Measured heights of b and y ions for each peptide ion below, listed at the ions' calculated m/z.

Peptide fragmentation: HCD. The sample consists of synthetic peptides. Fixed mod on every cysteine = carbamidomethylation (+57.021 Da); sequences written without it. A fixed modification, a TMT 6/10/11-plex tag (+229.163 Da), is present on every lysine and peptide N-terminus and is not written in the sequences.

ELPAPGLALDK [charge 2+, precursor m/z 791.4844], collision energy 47
[359.2128]=999 [b(1)]
[376.2757]=330 [y(1)]
[472.2969]=190 [b(2)]
[491.3027]=70 [y(2)]
[569.3496]=60 [b(3)]
[604.3867]=50 [y(3)]
[640.3867]=40 [b(4)]
[675.4238]=40 [y(4)]
[942.5822]=40 [y(7)]
[612.3817]=30 [y(10)++]
[845.5294]=20 [y(6)]
[794.4610]=10 [b(6)]

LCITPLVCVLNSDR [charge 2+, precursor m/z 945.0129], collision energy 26
[175.1190]=999 [y(1)]
[717.4167]=949 [b(4)]
[343.2543]=899 [b(1)]
[1172.6093]=749 [y(10)]
[616.3690]=539 [b(3)]
[503.2849]=460 [b(2)]
[1273.6569]=410 [y(11)]
[1546.7716]=400 [y(13)]
[1026.6219]=290 [b(7)]
[1714.9070]=220 [b(13)]
[927.5535]=180 [b(6)]
[1386.7410]=180 [y(12)]
[863.4040]=160 [y(7)]
[1285.7209]=110 [b(9)]
[491.2209]=80 [y(4)]
[962.4724]=80 [y(8)]
[1186.6526]=80 [b(8)]
[604.3049]=60 [y(5)]
[377.1779]=50 [y(3)]
[1398.8051]=50 [b(10)]
[290.1459]=40 [y(2)]
[703.3734]=40 [y(6)]
[1512.8479]=40 [b(11)]

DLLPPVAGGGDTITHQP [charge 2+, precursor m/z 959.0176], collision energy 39
[571.3653]=999 [b(3)]
[458.2812]=749 [b(2)]
[345.1971]=659 [b(1)]
[864.5392]=130 [b(6)]
[935.5764]=90 [b(7)]
[668.4180]=80 [b(4)]
[837.4567]=60 [b(15)++]
[1322.7153]=40 [b(12)]
[381.1881]=30 [y(3)]
[1221.6677]=30 [b(11)]
[116.0706]=20 [y(1)]
[244.1292]=20 [y(2)]
[992.5978]=20 [b(8)]
[482.2358]=10 [y(4)]
[901.4859]=10 [b(16)++]
[1049.6193]=10 [b(9)]
[1106.6407]=10 [b(10)]
[1249.6172]=10 [y(13)]
[1346.6699]=10 [y(14)]
[1536.8470]=10 [b(14)]